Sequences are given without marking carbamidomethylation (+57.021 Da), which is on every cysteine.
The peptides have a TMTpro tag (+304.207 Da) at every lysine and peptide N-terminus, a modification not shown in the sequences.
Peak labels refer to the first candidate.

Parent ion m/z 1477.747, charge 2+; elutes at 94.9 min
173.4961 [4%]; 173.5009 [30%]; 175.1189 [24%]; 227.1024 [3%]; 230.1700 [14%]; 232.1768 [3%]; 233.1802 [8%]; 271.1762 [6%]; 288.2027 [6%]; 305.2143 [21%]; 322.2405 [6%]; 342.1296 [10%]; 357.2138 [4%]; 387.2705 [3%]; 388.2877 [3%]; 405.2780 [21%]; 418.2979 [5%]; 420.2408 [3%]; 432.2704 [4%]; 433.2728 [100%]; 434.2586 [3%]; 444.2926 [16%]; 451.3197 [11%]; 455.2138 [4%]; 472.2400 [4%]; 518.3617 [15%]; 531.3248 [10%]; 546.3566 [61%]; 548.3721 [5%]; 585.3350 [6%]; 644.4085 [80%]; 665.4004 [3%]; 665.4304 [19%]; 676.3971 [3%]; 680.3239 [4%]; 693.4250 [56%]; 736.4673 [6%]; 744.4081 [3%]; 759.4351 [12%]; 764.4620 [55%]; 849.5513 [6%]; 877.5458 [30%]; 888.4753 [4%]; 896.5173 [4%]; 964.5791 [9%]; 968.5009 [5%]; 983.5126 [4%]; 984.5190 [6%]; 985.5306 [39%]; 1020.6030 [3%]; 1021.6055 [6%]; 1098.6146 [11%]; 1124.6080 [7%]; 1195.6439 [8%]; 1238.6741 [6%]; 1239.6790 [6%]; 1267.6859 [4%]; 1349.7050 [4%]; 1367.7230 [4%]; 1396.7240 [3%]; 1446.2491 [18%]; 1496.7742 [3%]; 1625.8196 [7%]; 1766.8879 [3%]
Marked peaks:
175.1189: y1
288.2027: y2
387.2705: y3
444.2926: y4
531.3248: y5
644.4085: y6
759.4351: y7
888.4753: y8
985.5306: y9
1098.6146: y10
433.2728: b1
546.3566: b2
693.4250: b3
764.4620: b4
877.5458: b5
964.5791: b6
1124.6080: b7
1195.6439: b8
271.1762: y2-NH3
968.5009: y9-NH3
1238.6741: y12-CH4SO
1766.8879: y17-CH4SO
676.3971: b3-NH3
405.2780: a1
518.3617: a2
665.4304: a3
736.4673: a4
849.5513: a5
227.1024: PE internal
342.1296: PED internal
357.2138: LSGV internal
455.2138: LPED internal
305.2143: whole tag
1239.6790: y12-CH4SO iso1
Best match: QLFALSCAAEEQGM[+15.9949]LPEDLSGVIR (99%)
PTMs: oxidation on M14 | Elemental formula: C121[13C]7H209N31[15N]2O42S2 | Backbone bonds with an ion: 18 of 23 | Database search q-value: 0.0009 | Protein match: Guanine nucleotide-binding protein G(i) subunit alpha-2 (Gnai2, P04897) | Position in protein: 106-129 | Neutral mass: 2953.479 Da | Order not shown by the fragments: A9-M14

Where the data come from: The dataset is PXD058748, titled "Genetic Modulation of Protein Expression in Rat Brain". The biological source of the sample is Rattus norvegicus. Recorded for this sample: material: whole brain. Protease: trypsin. For these measurements the instrument was Orbitrap Fusion and fragmentation was done by HCD.